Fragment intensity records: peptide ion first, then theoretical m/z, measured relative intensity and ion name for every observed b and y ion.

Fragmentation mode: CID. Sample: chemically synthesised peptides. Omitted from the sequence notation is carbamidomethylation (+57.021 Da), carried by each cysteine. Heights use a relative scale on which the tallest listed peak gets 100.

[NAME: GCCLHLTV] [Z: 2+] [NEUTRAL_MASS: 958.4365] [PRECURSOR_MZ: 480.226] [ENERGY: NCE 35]
                m/e  Relative intensity                 Ion
-----------------------------------------------------------
            218.059                  13                 b2+
            219.134                  10                 y2+
            235.142                   1                y4++
            332.218                   5                 y3+
            371.162                   2                b6++
            371.699                   2                y6++
            378.090                   8                 b3+
            421.686                 100                b7++
            451.715                   5                y7++
            469.277                  15                 y4+
            491.174                   4                 b4+
            582.361                  11                 y5+
            628.233                  12                 b5+
            741.317                  15                 b6+
            742.392                  53                 y6+
            842.365                  42                 b7+
            902.422                   1                 y7+
//

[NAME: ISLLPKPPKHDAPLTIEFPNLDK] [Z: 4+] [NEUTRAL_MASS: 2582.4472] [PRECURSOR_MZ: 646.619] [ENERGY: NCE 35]
                m/e  Relative intensity                 Ion
-----------------------------------------------------------
            188.116                   1                y3++
            201.123                   5                 b2+
            245.137                   1                y4++
            262.140                   3                 y2+
            293.663                  15                y5++
            314.207                   7                 b3+
            367.198                  16                y6++
            371.238                   2              b10+++
            375.224                   3                 y3+
            375.250                   3                b7++
            423.776                   3                b8++
            427.292                  15                 b4+
            431.719                   5                y7++
            433.259                   2              b12+++
            465.610                   2              b13+++
            488.261                  19                y8++
            489.267                  10                 y4+
            503.305                   6              b14+++
            524.344                   2                 b5+
            536.987                  19              b15+++
            537.279                  19              y14+++
            538.785                   9                y9++
            556.353                  17               b10++
            574.682                  50              b16+++
            579.977                   7              y15+++
            586.320                  83                 y5+
            595.327                   5               y10++
            612.328                  10              y16+++
            613.866                   5               b11++
            652.439                   2                 b6+
            666.719                  51              b18+++
            679.372                   2               y12++
            687.377                   2              y18+++
            697.911                   3               b13++
            699.070                   4              b19+++
            719.728                   4              y19+++
            733.388                  77                 y6+
            749.492                   4                 b7+
            754.453                  17               b14++
            757.423                   3              y20+++
            774.779                   9              b21+++
            795.118                   8              y21+++
            804.977                  70               b15++
            805.415                  70               y14++
            824.128                   5              y22+++
            846.545                   4                 b8+
            861.519                  20               b16++
            862.430                 100                 y7+
            869.462                   7               y15++
            917.989                   8               y16++
            926.041                  57               b17++
            966.515                   1               y17++
            974.640                   2                 b9+
            975.515                   6                 y8+
            999.575                  12               b18++
           1030.562                   1               y18++
           1076.562                   3                 y9+
           1105.123                   1               b20++
           1135.631                   1               y20++
           1161.665                   1               b21++
           1189.646                   1                y10+
           1235.689                   1               y22++
//

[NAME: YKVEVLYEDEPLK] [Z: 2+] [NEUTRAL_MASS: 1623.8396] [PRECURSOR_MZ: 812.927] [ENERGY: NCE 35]
                m/e  Relative intensity                 Ion
-----------------------------------------------------------
            260.197                   2                 y2+
            292.166                  21                 b2+
            357.250                  18                 y3+
            366.718                   1                b6++
            391.234                  20                 b3+
            448.250                   1                b7++
            486.292                  25                 y4+
            520.277                  12                 b4+
            553.292                   1                y9++
            570.285                   1                b9++
            601.319                  26                 y5+
            617.814                   1               y10++
            619.345                  28                 b5+
            634.806                   1               b10++
            667.348                   1               y11++
            683.332                   1               b11++
            730.362                  31                 y6+
            731.395                  24               y12++
            732.429                  48                 b6+
            893.425                  91                 y7+
            895.492                  24                 b7+
           1006.509                 100                 y8+
           1024.535                  12                 b8+
           1105.578                  54                 y9+
           1139.562                  45                 b9+
           1234.620                  69                y10+
           1268.604                  22                b10+
           1333.689                  98                y11+
           1365.657                   1                b11+
           1461.784                   1                y12+
           1478.741                   9                b12+
//

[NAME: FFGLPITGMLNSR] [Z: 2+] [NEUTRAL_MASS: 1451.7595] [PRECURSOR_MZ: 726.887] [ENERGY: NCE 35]
                m/e  Relative intensity                 Ion
-----------------------------------------------------------
            262.151                   5                 y2+
            295.144                   7                 b2+
            339.174                   1                y6++
            352.166                  23                 b3+
            376.194                   4                 y3+
            446.239                   3                y8++
            465.250                  12                 b4+
            489.278                  14                 y4+
            494.766                  13                y9++
            551.308                   4               y10++
            562.302                   6                 b5+
            579.819                   7               y11++
            620.318                   5                 y5+
            653.353                  13               y12++
            675.386                  12                 b6+
            677.340                  11                 y6+
            776.434                   5                 b7+
            778.388                  11                 y7+
            833.456                   5                 b8+
            891.472                   5                 y8+
            964.496                   6                 b9+
            988.524                 100                 y9+
           1077.580                   7                b10+
           1101.609                   5                y10+
           1158.630                   6                y11+
           1191.623                   5                b11+
           1278.655                   2                b12+
           1305.698                  12                y12+
//

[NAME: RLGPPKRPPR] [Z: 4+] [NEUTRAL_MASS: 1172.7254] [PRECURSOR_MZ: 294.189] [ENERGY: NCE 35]
                m/e  Relative intensity                 Ion
-----------------------------------------------------------
             88.063                   1                y1++
            164.111                   1                b3++
            175.119                   3                 y1+
            175.780                   1               y4+++
            185.116                   1                y3++
            212.637                   1                b4++
            217.143                  13               b6+++
            250.829                   2               y6+++
            261.163                   1                b5++
            263.166                   2                y4++
            269.177                   4               b7+++
            270.192                   4                 b2+
            272.172                   2                 y2+
            283.180                   9               y7+++
            301.528                   1               b8+++
            325.211                   1                b6++
            327.214                  52                 b3+
            333.879                   1               b9+++
            369.224                   2                 y3+
            375.740                 100                y6++
            403.261                   1                b7++
            424.267                   6                 b4+
            451.788                   1                b8++
            452.777                   3                y8++
            509.319                   1                y9++
            525.326                   1                 y4+
//

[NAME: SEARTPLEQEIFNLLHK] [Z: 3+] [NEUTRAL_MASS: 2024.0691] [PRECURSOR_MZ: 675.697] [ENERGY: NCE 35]
                m/e  Relative intensity                 Ion
-----------------------------------------------------------
            199.132                   1                y3++
            217.082                   4                 b2+
            273.138                   1                b5++
            284.172                  11                 y2+
            288.119                   1                 b3+
            312.695                   4                y5++
            321.664                   2                b6++
            378.206                   3                b7++
            386.229                   8                y6++
            397.256                  10                 y3+
            442.727                  22                b8++
            442.771                  22                y7++
            444.220                   8                 b4+
            506.757                  30                b9++
            507.293                  30                y8++
            510.340                  12                 y4+
            545.268                  13                 b5+
            571.278                  85               b10++
            571.322                  85                y9++
            624.383                  27                 y5+
            627.820                  16               b11++
            635.843                   7               y10++
            642.321                   1                 b6+
            692.385                   7               y11++
            701.354                   9               b12++
            740.912                   4               y12++
            755.405                  35                 b7+
            758.376                   9               b13++
            771.451                 100                 y6+
            791.435                   4               y13++
            814.918                  30               b14++
            869.486                   4               y14++
            871.460                  11               b15++
            884.447                  91                 b8+
            884.535                  91                 y7+
            905.005                  20               y15++
            939.989                  49               b16++
            969.526                   1               y16++
           1012.506                  11                 b9+
           1013.578                  30                 y8+
           1141.548                  33                b10+
           1141.636                  33                 y9+
           1254.632                   6                b11+
           1270.679                   2                y10+
           1383.763                   1                y11+
           1401.701                   1                b12+
           1515.744                   1                b13+
           1628.828                   1                b14+
           1741.912                   1                b15+
//

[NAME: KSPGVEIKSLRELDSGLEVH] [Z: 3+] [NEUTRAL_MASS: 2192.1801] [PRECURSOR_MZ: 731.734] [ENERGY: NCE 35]
                m/e  Relative intensity                 Ion
-----------------------------------------------------------
            216.134                   1                 b2+
            235.142                   1                b5++
            249.140                   1                y4++
            255.145                   6                 y2+
            313.187                   1                 b3+
            321.166                   1                y6++
            356.205                   1                b7++
            370.208                   1                 b4+
            384.188                   2                 y3+
            420.253                   1                b8++
            435.222                   1                y8++
            469.277                   1                 b5+
            497.272                   1                 y4+
            520.311                   1               b10++
            554.293                   2                 y5+
            577.794                   2               y10++
            598.320                   3                 b6+
            598.362                   3               b11++
            634.336                   3               y11++
            641.325                  25                 y6+
            662.883                   3               b12++
            677.852                   9               y12++
            711.404                   8                 b7+
            741.899                   4               y13++
            756.352                   3                 y7+
            776.938                  31               b14++
            798.441                   9               y14++
            820.454                   1               b15++
            839.499                   3                 b8+
            848.965                   2               b16++
            862.963                  22               y15++
            869.436                   1                 y8+
            905.507                   9               b17++
            912.497                  28               y16++
            926.531                   2                 b9+
            941.007                   6               y17++
            970.028                  44               b18++
            989.534                 100               y18++
            998.479                   2                 y9+
           1019.563                  78               b19++
           1033.050                  37               y19++
           1039.615                   1                b10+
           1154.580                   1                y10+
           1195.716                   1                b11+
           1267.664                   1                y11+
           1324.758                   1                b12+
           1354.696                   1                y12+
           1437.842                   1                b13+
           1482.791                   1                y13+
           1552.869                   1                b14+
           1595.875                   1                y14+
           1639.901                   1                b15+
           1724.918                   1                y15+
           1823.986                   1                y16+
           1939.049                   1                b18+
//

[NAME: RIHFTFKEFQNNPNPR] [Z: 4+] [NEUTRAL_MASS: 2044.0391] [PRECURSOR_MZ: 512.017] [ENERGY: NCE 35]
                m/e  Relative intensity                 Ion
-----------------------------------------------------------
            175.119                   1                 y1+
            185.445                   1               b4+++
            204.129                   1                b3++
            219.127                   1               b5+++
            242.137                  17                y4++
            270.192                   1                 b2+
            272.172                   8                 y2+
            277.664                   3                b4++
            299.159                   1                y5++
            310.848                   1               b7+++
            328.187                   6                b5++
            353.863                   1               b8+++
            356.180                   1                y6++
            386.215                   5                 y3+
            401.722                   2                b6++
            402.885                   1               b9+++
            407.251                  16                 b3+
            415.211                   1              y10+++
            420.210                   2                y7++
            445.572                   6              b10+++
            464.234                   3              y11+++
            483.267                 100                 y4+
            483.586                 100              b11+++
            497.916                   2              y12+++
            521.600                  12              b12+++
            546.939                   2              y13+++
            554.320                   3                 b4+
            558.265                   1                y9++
            591.966                   3              b14+++
            597.310                   6                 y5+
            603.825                   2                b9++
            622.313                   1               y10++
            624.316                   1              b15+++
            630.320                   1              y15+++
            655.367                   2                 b5+
            667.854                  16               b10++
            695.847                   7               y11++
            711.353                   4                 y6+
            724.875                  29               b11++
            746.371                   8               y12++
            781.897                  24               b12++
            802.436                   2                 b6+
            819.905                   1               y13++
            839.412                   1                 y7+
           1059.573                   1                 b8+
//

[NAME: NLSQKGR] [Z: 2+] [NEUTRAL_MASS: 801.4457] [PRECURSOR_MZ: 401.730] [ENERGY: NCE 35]
                m/e  Relative intensity                 Ion
-----------------------------------------------------------
            175.119                   2                 y1+
            228.134                  19                 b2+
            232.140                   9                 y2+
            244.651                   1                y4++
            286.164                   1                b5++
            288.167                  21                y5++
            314.674                   3                b6++
            315.166                   3                 b3+
            344.709                  22                y6++
            360.235                  10                 y3+
            443.225                   1                 b4+
            488.294                  18                 y4+
            571.320                   1                 b5+
            575.326                 100                 y5+
            628.341                   1                 b6+
            688.410                   1                 y6+
//

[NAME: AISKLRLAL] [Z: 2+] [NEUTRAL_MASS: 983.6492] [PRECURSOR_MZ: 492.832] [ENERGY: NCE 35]
                m/e  Relative intensity                 Ion
-----------------------------------------------------------
            185.128                  13                 b2+
            203.139                   2                 y2+
            257.173                   1                b5++
            272.160                   3                 b3+
            293.208                   1                y5++
            316.223                   1                 y3+
            335.224                  13                b6++
            357.255                   7                y6++
            391.766                  17                b7++
            400.771                 100                y7++
            427.285                  43                b8++
            457.313                  13                y8++
            472.324                  13                 y4+
            513.340                   3                 b5+
            585.408                  38                 y5+
            669.441                  31                 b6+
            713.503                  10                 y6+
            782.525                   7                 b7+
            800.535                  55                 y7+
            853.562                   4                 b8+
            913.619                   1                 y8+
//

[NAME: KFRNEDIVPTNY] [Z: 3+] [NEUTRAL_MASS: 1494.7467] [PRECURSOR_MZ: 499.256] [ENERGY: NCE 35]
                m/e  Relative intensity                 Ion
-----------------------------------------------------------
            182.081                   8                 y1+
            276.171                   1                 b2+
            296.124                   4                 y2+
            338.182                   1                b5++
            395.696                   2                b6++
            397.172                   1                 y3+
            432.272                   1                 b3+
            452.238                   2                b7++
            494.225                   1                 y4+
            501.772                   1                b8++
            546.315                   1                 b4+
            550.298                   2                b9++
            593.293                   1                 y5+
            600.822                  12               b10++
            610.799                   1               y10++
            657.844                 100               b11++
            675.357                   1                 b5+
            684.333                   1               y11++
            706.377                   1                 y6+
            790.384                   1                 b6+
            821.404                   1                 y7+
            903.468                   1                 b7+
            950.447                   1                 y8+
           1002.537                   1                 b8+
           1064.490                   1                 y9+
           1099.589                   1                 b9+
//

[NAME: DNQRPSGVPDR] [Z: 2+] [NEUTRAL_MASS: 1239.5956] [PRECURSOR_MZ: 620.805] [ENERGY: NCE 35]
                m/e  Relative intensity                 Ion
-----------------------------------------------------------
            175.119                   2                 y1+
            230.077                   1                 b2+
            272.148                   1                y5++
            290.146                   1                 y2+
            306.148                   1                b5++
            358.136                   1                 b3+
            364.190                   1                y7++
            378.175                   1                b7++
            387.199                   6                 y3+
            427.709                   1                b8++
            442.241                   1                y8++
            476.236                   1                b9++
            486.267                   1                 y4+
            506.270                   3                y9++
            514.237                   7                 b4+
            543.289                   1                 y5+
            563.292                 100               y10++
            630.321                   1                 y6+
            698.322                   1                 b6+
            727.373                  20                 y7+
            755.343                   1                 b7+
            854.411                  11                 b8+
            883.474                   1                 y8+
            951.464                   7                 b9+
           1011.533                   1                 y9+
           1066.491                  24                b10+
//

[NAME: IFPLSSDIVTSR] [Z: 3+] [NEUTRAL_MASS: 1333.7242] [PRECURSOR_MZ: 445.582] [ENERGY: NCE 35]
                m/e  Relative intensity                 Ion
-----------------------------------------------------------
            175.119                   2                 y1+
            182.103                   1                y3++
            231.637                   6                y4++
            261.160                  28                 b2+
            262.151                   6                 y2+
            288.179                   6                y5++
            345.693                   6                y6++
            358.213                   4                 b3+
            363.199                  30                 y3+
            389.209                   3                y7++
            432.725                   4                y8++
            462.267                  42                 y4+
            471.297                   2                 b4+
            489.267                   1                y9++
            537.793                 100               y10++
            558.329                   1                 b5+
            575.351                   9                 y5+
            611.327                   2               y11++
            645.361                   2                 b6+
            690.378                   4                 y6+
            760.388                  17                 b7+
            777.410                   1                 y7+
            864.442                   1                 y8+
            873.472                  10                 b8+
            972.540                   1                 b9+
//

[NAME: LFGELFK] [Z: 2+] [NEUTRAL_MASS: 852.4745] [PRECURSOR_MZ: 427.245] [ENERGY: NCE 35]
                m/e  Relative intensity                 Ion
-----------------------------------------------------------
            147.113                   1                 y1+
            261.160                  25                 b2+
            294.181                   1                 y2+
            297.168                   1                y5++
            318.181                   1                 b3+
            370.703                   1                y6++
            407.265                   2                 y3+
            447.224                   1                 b4+
            536.308                   1                 y4+
            560.308                   1                 b5+
            593.329                 100                 y5+
            707.376                   1                 b6+
            740.398                  17                 y6+
//